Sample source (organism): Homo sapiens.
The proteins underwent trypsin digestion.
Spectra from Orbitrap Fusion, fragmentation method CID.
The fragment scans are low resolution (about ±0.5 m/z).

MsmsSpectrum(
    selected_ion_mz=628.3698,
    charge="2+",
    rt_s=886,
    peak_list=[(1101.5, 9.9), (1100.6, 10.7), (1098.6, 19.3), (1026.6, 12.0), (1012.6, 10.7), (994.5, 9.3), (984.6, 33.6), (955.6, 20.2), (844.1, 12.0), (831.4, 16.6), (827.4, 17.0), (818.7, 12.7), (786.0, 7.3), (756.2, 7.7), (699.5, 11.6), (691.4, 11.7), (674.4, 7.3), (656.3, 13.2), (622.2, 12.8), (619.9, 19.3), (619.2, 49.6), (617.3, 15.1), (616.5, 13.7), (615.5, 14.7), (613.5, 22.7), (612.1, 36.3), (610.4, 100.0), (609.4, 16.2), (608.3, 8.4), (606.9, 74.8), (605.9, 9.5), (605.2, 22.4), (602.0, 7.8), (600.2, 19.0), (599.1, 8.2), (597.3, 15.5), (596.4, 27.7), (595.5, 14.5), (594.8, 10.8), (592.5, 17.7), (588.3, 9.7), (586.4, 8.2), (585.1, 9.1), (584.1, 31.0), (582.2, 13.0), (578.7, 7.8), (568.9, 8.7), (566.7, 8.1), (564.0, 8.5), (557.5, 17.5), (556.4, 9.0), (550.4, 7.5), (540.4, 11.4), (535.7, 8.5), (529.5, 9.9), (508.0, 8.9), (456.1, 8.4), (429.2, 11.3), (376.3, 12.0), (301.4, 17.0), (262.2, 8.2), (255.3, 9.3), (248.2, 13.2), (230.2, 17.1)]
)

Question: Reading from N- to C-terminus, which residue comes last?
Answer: Arginine, written R.

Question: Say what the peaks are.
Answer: 699.5 = y6 | 827.4 = y8 +GA | 955.6 = y9 +Q | 301.4 = b1 +[TMT6plex]-A | 429.2 = b2 +Q | 557.5 = b4 +GA | 656.3 = b5 +V | 984.6 = b8 +TGK[Acetyl] | 255.3 = y2-NH3 | 540.4 = b4-NH3 | 529.5 = a4 | 619.2 = parent-H2O²⁺

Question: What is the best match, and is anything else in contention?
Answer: [TMT6plex]-AQGAVTGK[Acetyl]PR
Chance of being right: 0.99

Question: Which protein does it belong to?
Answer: DNA repair protein XRCC1 (XRCC1, P18887), residues 291 to 300.